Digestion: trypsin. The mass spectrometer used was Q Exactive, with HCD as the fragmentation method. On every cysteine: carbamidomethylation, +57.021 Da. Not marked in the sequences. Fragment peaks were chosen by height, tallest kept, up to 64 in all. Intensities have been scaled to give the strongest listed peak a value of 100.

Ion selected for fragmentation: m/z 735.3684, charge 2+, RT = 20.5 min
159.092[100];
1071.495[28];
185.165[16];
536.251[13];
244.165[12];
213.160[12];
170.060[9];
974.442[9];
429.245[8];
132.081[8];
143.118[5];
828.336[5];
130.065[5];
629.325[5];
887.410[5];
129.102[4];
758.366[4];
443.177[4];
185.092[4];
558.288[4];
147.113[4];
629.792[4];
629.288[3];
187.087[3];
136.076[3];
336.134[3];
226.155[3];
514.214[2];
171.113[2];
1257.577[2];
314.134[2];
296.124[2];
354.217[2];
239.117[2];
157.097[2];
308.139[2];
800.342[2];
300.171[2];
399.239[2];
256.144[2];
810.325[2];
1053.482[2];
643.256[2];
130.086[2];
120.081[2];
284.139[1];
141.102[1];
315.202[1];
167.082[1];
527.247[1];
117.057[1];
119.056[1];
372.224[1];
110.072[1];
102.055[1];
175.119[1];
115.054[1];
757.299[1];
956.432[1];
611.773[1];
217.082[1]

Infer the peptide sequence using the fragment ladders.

The precursor ion (m/z 735.3684, charge 2+) has a neutral mass of 1468.722 Da.

y ladder as read from the C-terminus, with water plus a proton (19.018) as the base:
y1 147.113: +128.095 = K
y2 244.165: +97.052 = P
y3 315.202: +71.037 = A
y4 372.224: +57.022 = G
y5 429.245: +57.021 = G
y6 558.288: +129.043 = E
y7 629.325: +71.037 = A
y8 758.366: +129.041 = E
y9 887.410: +129.044 = E
y10 974.442: +87.032 = S
y11 1071.495: +97.053 = P
y12 1257.577: +186.082 = W
From the last y ion up to MH+: 212.15 = perhaps L/I + V (order unknown)

b series | from N-terminus | start H+ (1.007):
b2 213.160: +212.153 = perhaps L/I + V (order unknown)
b3 399.239: +186.079 = W

The steps fix [gap 212.153]WPSEEAEGGAPK, where a mass stands for residues that they leave open.

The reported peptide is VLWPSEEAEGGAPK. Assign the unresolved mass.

212.153: VL, 212.152 by calculation
Peptide mass: 1468.720 Da (calculated).

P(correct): 0.99
Annotated peaks: 102.055 -> E immonium, 129.102 -> y1-18, 130.086 -> y1-17, 147.113 -> y1, 157.097 -> internal PS-28, 159.092 -> W immonium, 167.082 -> internal PS-18, 185.092 -> internal PS, 185.165 -> a2, 213.160 -> b2, 217.082 -> internal SE, 226.155 -> y2-18, 244.165 -> y2, 256.144 -> internal WP-28, 284.139 -> internal WP, 296.124 -> internal PSE-18, 300.171 -> internal LW, 314.134 -> internal PSE, 315.202 -> y3, 372.224 -> y4, 399.239 -> b3, 429.245 -> y5, 443.177 -> internal PSEE, 514.214 -> internal PSEEA, 527.247 -> y11-18^2, 536.251 -> y11^2, 558.288 -> y6, 629.288 -> y12^2, 629.325 -> y7, 629.792 -> y12^2 iso1, 643.256 -> internal PSEEAE, 758.366 -> y8, 887.410 -> y9, 956.432 -> y10-18, 974.442 -> y10, 1053.482 -> y11-18, 1071.495 -> y11, 1257.577 -> y12